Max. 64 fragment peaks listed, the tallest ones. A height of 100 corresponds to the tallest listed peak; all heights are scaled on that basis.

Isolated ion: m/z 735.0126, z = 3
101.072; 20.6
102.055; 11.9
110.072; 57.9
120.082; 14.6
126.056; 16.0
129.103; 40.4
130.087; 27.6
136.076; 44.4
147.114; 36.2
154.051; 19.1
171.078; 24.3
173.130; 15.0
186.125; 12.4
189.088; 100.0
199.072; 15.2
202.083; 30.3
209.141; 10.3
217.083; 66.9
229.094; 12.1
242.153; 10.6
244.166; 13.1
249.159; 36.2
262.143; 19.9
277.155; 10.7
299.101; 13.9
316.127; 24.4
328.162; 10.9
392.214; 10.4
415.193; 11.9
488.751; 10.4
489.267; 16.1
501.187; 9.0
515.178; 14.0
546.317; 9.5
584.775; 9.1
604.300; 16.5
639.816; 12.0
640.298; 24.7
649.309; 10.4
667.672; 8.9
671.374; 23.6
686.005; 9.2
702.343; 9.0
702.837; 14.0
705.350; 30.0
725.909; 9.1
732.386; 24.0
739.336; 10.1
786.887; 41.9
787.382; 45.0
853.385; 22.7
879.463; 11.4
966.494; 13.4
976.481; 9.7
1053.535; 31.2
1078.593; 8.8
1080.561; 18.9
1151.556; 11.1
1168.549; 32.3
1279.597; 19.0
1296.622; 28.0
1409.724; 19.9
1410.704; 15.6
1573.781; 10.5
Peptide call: SESNNVYLQDSSFKDNLDK, 99%
Elemental formula: C93H143N25O37
Calculated mass: 2202.0077 Da
Precursor mass error: +3.8 ppm
Intensity explained: 69%
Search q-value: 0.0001
Protein: ATP-dependent RNA helicase SUV3, mitochondrial (SUV3, P32580)
Observed mass: 2202.016 Da
Annotation:
101.072; 20.6 <imm Q>
102.055; 11.9 <imm E>
110.072; 57.9 <?>
120.082; 14.6 <imm F>
126.056; 16.0 <?>
129.103; 40.4 <y1-H2O>
130.087; 27.6 <y1-NH3>
136.076; 44.4 <imm Y>
147.114; 36.2 <y1>
154.051; 19.1 <?>
171.078; 24.3 <?>
173.130; 15.0 <?>
186.125; 12.4 <?>
189.088; 100.0 <a2>
199.072; 15.2 <b2-H2O>
202.083; 30.3 <SN internal>
209.141; 10.3 <?>
217.083; 66.9 <b2>
229.094; 12.1 <NN internal>
242.153; 10.6 <LQ internal>
244.166; 13.1 <?>
249.159; 36.2 <YL-CO internal>
262.143; 19.9 <y2>
277.155; 10.7 <YL internal>
299.101; 13.9 <?>
316.127; 24.4 <SNN internal>
328.162; 10.9 <NNV internal>
392.214; 10.4 <?>
415.193; 11.9 <SNNV internal>
488.751; 10.4 <?>
489.267; 16.1 <y4>
501.187; 9.0 <?>
515.178; 14.0 <b5-NH3>
546.317; 9.5 <?>
584.775; 9.1 <y10^2>
604.300; 16.5 <y5>
639.816; 12.0 <y11-H2O^2>
640.298; 24.7 <y11-NH3^2>
649.309; 10.4 <?>
667.672; 8.9 <?>
671.374; 23.6 <?>
686.005; 9.2 <?>
702.343; 9.0 <?>
702.837; 14.0 <?>
705.350; 30.0 <y12^2>
725.909; 9.1 <?>
732.386; 24.0 <y6>
739.336; 10.1 <?>
786.887; 41.9 <y13^2>
787.382; 45.0 <y13^2 isotope>
853.385; 22.7 <?>
879.463; 11.4 <y7>
966.494; 13.4 <y8>
976.481; 9.7 <?>
1053.535; 31.2 <y9>
1078.593; 8.8 <?>
1080.561; 18.9 <?>
1151.556; 11.1 <?>
1168.549; 32.3 <y10>
1279.597; 19.0 <y11-NH3>
1296.622; 28.0 <y11>
1409.724; 19.9 <y12>
1410.704; 15.6 <?>
1573.781; 10.5 <?>

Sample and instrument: Material from Saccharomyces cerevisiae was analysed. Experimental condition: material: mitochondria; genotype: fmp40 deletion; method: Orbitrap Exploris 480, DDA positive mode. Proteolysis was carried out with trypsin. The fragmentation method was HCD.